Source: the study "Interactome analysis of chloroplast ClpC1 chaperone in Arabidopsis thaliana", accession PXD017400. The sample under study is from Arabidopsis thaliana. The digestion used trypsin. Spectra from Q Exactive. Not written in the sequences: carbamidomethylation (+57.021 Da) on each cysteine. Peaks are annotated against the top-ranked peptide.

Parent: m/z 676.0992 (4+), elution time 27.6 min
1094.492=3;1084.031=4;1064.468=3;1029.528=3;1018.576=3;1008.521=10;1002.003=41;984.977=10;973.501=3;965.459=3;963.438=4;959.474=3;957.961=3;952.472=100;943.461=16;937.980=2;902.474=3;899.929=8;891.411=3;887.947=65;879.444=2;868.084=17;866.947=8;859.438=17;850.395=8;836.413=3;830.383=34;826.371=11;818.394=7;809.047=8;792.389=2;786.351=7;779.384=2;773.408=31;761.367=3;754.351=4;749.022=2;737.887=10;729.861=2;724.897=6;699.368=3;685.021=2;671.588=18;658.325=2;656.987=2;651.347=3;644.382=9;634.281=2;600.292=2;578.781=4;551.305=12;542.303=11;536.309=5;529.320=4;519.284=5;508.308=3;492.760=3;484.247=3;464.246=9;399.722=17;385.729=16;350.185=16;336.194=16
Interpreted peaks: y5 = 644.382; y8 = 1018.576; y12++ = 737.887; y13++ = 773.408; y15++ = 859.438; y16++ = 887.947; y17++ = 952.472; y18++ = 1002.003; b4 = 536.309; b5 = 699.368; b5++ = 350.185; b6++ = 399.722; b7++ = 464.246; b8++ = 492.760; b10++ = 578.781; y16-NH3++ = 879.444; y17-H2O++ = 943.461; b4-NH3 = 519.284; b8-NH3++ = 484.247; a4 = 508.308; parent-H2O++++ = 671.588
Peptide candidates:
* KRNHYVEGGDAGNRENFINELIR, fairly confident
Modifications: none | Elemental formula: C115H181N39O37 | Calculated mass: 2700.3481 Da | Bond coverage: 9 of 22 | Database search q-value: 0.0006 | Taxon: Arabidopsis thaliana | Order not shown by the fragments: K1-H4, G9-D10, G12-E15, N16-I18, N19-R23